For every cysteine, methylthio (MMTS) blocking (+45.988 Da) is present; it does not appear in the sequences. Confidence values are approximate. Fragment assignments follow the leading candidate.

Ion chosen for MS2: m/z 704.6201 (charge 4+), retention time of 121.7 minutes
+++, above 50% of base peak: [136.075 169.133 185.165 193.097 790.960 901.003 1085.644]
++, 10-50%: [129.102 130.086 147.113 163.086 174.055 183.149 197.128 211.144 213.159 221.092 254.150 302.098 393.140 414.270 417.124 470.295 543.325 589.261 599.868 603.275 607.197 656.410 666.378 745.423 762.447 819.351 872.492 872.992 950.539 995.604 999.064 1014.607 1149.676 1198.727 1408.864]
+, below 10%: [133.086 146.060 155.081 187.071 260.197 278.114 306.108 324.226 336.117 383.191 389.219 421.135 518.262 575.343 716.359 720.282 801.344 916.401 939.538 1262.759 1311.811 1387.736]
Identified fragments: 147.113 y(1)+, 260.197 y(2)+, 414.270 y(4)+, 745.423 y(7)+, 1014.607 y(9)+, 1085.644 y(10)+, 543.325 y(10)++, 1198.727 y(11)+, 599.868 y(11)++, 1311.811 y(12)+, 656.410 y(12)++, 1408.864 y(13)+, 470.295 y(13)+++, 762.447 y(14)++, 790.960 y(15)++, 872.492 y(16)++, 901.003 y(17)++, 950.539 y(18)++, 999.064 y(19)++, 666.378 y(19)+++, 213.159 b(2)+, 518.262 b(4)+, 819.351 b(7)+, 916.401 b(8)+, 129.102 y(1)-H2O+, 130.086 y(1)-NH3+, 801.344 b(7)-H2O+, 185.165 a(2)+, 155.081 internal PG, 169.133 internal PV-CO, 183.149 internal PL-CO, 187.071 internal GE, 193.097 internal GY-CO, 197.128 internal PV, 211.144 internal PL, 221.092 internal GY, 254.150 internal PVG, 278.114 internal GYG, 302.098 internal DGE, 306.108 internal W(kyn)D, 324.226 internal PLI, 336.117 internal YGD, 383.191 internal GEPV, 393.140 internal GYGD, 417.124 internal DDGE, 421.135 internal W(kyn)DD, 589.261 internal PVGYGD, 136.075 Imm-Y, 872.992 y(16)++ isotope
Plausible peptides:
1. VLW(kyn)DDGEPVGYGDPLIAIRPSFPGIK (fairly high, 85%)
2. something else (very low, 15%)
PTMs: oxidation to kynurenine on W3 | Error: -2.8 ppm | Residues whose order the peaks leave open: V1-L2, W3-D4, D5-E7, I18-R19, P20-F22, P23-G24

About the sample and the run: The sample analysed here came from Marchantia polymorpha. The sample was digested using trypsin. The peptide ions were fragmented by HCD; the mass spectrometer was Orbitrap Exploris 480.